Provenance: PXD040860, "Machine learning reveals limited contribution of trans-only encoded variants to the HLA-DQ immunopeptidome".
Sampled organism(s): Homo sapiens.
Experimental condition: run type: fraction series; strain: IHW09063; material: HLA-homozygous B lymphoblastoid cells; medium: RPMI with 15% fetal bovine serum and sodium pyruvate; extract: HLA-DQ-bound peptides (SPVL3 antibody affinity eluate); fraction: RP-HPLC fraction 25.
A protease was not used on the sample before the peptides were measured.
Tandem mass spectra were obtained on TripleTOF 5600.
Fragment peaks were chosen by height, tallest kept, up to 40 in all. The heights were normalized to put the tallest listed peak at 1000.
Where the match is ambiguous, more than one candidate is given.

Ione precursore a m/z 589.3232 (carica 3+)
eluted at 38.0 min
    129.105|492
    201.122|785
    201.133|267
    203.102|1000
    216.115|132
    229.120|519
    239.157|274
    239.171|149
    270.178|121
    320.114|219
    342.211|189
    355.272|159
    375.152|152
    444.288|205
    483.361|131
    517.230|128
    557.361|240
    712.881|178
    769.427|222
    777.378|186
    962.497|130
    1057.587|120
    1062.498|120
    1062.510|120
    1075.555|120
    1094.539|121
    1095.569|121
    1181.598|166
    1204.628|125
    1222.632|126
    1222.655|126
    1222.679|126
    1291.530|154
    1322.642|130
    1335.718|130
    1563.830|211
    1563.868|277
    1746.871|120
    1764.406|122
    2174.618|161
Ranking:
- DLLFKDSADGFLKIPS | 90%
PTMs: none
Molecular formula: C82H128N18O25
Calculated monoisotopic mass: 1764.9298 Da
Precursor error: +10.2 ppm
Explained intensity: 48%
Backbone bonds with an ion: 6 of 15
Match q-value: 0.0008
Taxon: Bos taurus
Order not fixed by the main ion series: D1-L2, F4-G10, K13-I14, P15-S16
Peak identities: y2 at 203.102; a2 at 201.122; b2 at 229.120; y5 at 557.361; y14^2 at 769.427; b14 at 1563.830; y4 at 444.288; b3 at 342.211; y13^2 at 712.881; internal-LKI at 355.272; b12 at 1322.642; y5-18^2 at 270.178; b10 at 1062.510